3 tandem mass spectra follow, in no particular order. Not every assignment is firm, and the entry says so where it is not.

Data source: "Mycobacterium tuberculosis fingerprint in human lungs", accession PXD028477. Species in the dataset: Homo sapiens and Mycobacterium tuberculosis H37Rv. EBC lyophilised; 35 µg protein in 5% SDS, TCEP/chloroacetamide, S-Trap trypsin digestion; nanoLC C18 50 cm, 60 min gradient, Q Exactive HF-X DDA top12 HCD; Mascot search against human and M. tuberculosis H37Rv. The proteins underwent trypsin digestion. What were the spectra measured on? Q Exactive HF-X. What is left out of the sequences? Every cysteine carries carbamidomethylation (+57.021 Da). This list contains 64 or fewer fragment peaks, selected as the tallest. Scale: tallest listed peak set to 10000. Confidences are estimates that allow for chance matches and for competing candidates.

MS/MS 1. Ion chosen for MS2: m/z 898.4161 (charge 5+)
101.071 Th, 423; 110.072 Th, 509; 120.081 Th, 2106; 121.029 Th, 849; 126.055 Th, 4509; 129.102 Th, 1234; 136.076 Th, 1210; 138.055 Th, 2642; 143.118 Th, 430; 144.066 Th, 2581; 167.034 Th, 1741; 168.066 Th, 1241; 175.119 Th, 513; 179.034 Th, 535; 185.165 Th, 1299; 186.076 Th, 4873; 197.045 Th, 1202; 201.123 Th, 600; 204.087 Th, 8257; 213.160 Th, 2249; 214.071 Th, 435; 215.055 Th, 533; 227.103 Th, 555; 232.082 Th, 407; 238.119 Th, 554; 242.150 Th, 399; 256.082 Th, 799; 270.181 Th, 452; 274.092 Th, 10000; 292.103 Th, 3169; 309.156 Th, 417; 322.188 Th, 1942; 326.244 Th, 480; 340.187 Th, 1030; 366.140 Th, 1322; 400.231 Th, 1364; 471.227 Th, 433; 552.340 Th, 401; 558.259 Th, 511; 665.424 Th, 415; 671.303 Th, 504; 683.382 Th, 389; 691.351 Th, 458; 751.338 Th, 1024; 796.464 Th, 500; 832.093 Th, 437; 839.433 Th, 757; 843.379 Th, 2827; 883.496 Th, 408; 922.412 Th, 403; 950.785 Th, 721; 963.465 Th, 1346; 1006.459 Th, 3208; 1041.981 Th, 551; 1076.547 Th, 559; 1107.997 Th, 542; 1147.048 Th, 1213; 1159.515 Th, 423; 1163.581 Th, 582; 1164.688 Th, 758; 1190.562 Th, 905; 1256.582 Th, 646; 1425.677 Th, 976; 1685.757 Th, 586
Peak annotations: none
Likeliest peptide: unassigned

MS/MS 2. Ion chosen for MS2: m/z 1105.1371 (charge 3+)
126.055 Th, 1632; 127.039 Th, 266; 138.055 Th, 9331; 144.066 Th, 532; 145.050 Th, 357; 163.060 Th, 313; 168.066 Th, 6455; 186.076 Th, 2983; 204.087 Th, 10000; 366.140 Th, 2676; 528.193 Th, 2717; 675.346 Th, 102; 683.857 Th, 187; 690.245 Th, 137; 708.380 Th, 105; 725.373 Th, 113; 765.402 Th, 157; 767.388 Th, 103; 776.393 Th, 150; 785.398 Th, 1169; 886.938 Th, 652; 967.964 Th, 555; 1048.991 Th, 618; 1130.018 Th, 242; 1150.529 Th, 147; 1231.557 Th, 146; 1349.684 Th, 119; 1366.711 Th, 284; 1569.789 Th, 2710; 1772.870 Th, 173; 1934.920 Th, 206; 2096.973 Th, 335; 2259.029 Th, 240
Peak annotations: none
Likeliest peptide: no reliable match

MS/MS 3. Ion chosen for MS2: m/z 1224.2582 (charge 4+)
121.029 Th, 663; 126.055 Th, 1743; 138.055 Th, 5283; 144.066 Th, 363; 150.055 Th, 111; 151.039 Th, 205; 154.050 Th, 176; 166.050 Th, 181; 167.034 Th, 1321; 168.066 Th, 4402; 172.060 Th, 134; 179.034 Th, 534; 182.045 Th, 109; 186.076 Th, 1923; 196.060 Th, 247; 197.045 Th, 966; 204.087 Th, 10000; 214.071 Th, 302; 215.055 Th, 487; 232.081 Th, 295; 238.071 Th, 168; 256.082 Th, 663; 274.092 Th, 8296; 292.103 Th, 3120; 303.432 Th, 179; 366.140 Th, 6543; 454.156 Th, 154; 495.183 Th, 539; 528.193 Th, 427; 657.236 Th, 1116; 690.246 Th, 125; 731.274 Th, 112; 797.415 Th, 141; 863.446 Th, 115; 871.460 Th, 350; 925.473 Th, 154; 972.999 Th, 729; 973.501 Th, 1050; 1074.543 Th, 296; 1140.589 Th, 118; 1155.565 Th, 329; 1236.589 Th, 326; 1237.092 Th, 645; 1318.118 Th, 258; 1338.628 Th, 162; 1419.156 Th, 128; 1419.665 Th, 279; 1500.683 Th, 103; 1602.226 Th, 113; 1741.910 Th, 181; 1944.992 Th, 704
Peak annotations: none
Likeliest peptide: no confident match